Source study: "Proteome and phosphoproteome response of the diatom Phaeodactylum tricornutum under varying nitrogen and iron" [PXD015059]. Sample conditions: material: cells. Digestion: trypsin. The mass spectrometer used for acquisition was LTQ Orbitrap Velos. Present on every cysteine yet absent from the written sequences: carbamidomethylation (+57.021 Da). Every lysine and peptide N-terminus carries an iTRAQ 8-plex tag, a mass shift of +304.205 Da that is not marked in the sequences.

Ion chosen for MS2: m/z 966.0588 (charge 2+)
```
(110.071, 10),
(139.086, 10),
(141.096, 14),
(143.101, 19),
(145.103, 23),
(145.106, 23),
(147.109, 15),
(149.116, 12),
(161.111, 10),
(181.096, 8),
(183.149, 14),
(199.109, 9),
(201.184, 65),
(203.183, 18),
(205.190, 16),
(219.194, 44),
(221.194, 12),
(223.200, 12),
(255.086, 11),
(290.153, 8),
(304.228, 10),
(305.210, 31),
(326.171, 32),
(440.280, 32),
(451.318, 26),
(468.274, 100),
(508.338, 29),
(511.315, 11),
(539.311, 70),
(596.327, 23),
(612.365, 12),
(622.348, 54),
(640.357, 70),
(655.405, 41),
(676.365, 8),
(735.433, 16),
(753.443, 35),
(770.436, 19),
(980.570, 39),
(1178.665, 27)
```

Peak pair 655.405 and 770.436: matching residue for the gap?
The separation is 115.031, consistent with aspartate (D) at residue mass 115.027.

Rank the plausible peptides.
#1 YATLPTPIDFGK (confident)

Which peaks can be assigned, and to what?
468.27 -> b(1), 640.36 -> b(3), 539.31 -> b(2), 622.35 -> b(3)-18, 655.41 -> y(3), 980.57 -> y(6), 753.44 -> b(4), 326.17 -> internal PID, 440.28 -> a(1), 305.21 -> whole tag, 508.34 -> y(2), 1178.67 -> y(8), 451.32 -> y(1), 770.44 -> y(4), 735.43 -> b(4)-18, 612.37 -> a(3), 511.32 -> a(2), 199.11 -> internal PT, 181.10 -> internal PT-18